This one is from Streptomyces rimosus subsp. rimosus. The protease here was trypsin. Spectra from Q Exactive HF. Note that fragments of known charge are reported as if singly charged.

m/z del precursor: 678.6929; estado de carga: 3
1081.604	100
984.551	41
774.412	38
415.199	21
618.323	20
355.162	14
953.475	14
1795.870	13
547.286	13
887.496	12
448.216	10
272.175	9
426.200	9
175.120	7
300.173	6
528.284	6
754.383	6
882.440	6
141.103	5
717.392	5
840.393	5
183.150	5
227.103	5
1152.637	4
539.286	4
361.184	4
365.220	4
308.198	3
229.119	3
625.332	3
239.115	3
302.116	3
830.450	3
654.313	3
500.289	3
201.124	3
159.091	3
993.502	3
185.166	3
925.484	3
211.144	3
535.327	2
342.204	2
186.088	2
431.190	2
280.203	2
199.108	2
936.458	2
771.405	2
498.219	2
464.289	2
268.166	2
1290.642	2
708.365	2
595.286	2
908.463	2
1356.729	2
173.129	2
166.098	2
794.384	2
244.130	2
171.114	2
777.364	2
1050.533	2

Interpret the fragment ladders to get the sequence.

The precursor m/z of 678.6929 at charge 3+ translates to a neutral mass of 2033.057 Da.

y ladder as read from the C-terminus, with water plus a proton (19.018) as the base:
y1 175.120: +156.102 = R
y? 361.184: +186.064 = a gap that could be W, or A + D, or E + G
y? 448.216: +87.032 = S
y? 547.286: +99.070 = V
y? 618.323: +71.037 = A
y? 717.392: +99.069 = V
y? 774.412: +57.020 = G
y? 887.496: +113.084 = L/I
y? 984.551: +97.055 = P
y? 1081.604: +97.053 = P
y? 1152.637: +71.033 = A
The gap from the last y ion to the whole peptide (MH+) is 881.43, which corresponds to a gap, left open

b series | from N-terminus | start H+ (1.007):
b2 300.173: +299.166 = a gap that could be L/I + W
b3 415.199: +115.026 = D
b4 528.284: +113.085 = L/I
b5 625.332: +97.048 = P
b6 754.383: +129.051 = E
b7 882.440: +128.057 = Q
b8 953.475: +71.035 = A
b9 1050.533: +97.058 = P

What the steps support is {299.166}DLPEQAPPLGVAVS{186.064}R; they leave the rest open. Mass does not tell L from I, so L stands for either.

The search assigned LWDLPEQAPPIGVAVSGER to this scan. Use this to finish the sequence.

LW accounts for the 299.166 gap (calc. 299.163).
GE accounts for the 186.064 gap (calc. 186.064).
Whole peptide: calculated 2033.058 Da, measured 2033.057.

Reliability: 0.99
Assignments:
m/z 159.091: imm(W)
m/z 171.114: internal IG
m/z 175.120: y1+
m/z 183.150: internal LP-CO
m/z 199.108: internal PE-CO
m/z 201.124: internal DL-CO
m/z 211.144: internal LP
m/z 227.103: internal PE
m/z 229.119: internal DL
m/z 244.130: internal VSG
m/z 268.166: internal PIG
m/z 272.175: a2+
m/z 300.173: b2+
m/z 302.116: internal WD
m/z 308.198: internal PPI
m/z 355.162: internal PEQ
m/z 361.184: y3+
m/z 365.220: internal PPIG
m/z 415.199: b3+
m/z 426.200: internal PEQA
m/z 431.190: y4-NH3+
m/z 448.216: y4+
m/z 464.289: internal PPIGV
m/z 500.289: a4+
m/z 528.284: b4+
m/z 535.327: internal PPIGVA
m/z 547.286: y5+
m/z 618.323: y6+
m/z 625.332: b5+
m/z 717.392: y7+
m/z 754.383: b6+
m/z 774.412: y8+
m/z 882.440: b7+
m/z 887.496: y9+
m/z 925.484: a8+
m/z 936.458: b8-NH3+
m/z 953.475: b8+
m/z 984.551: y10+
m/z 1050.533: b9+
m/z 1081.604: y11+
m/z 1152.637: y12+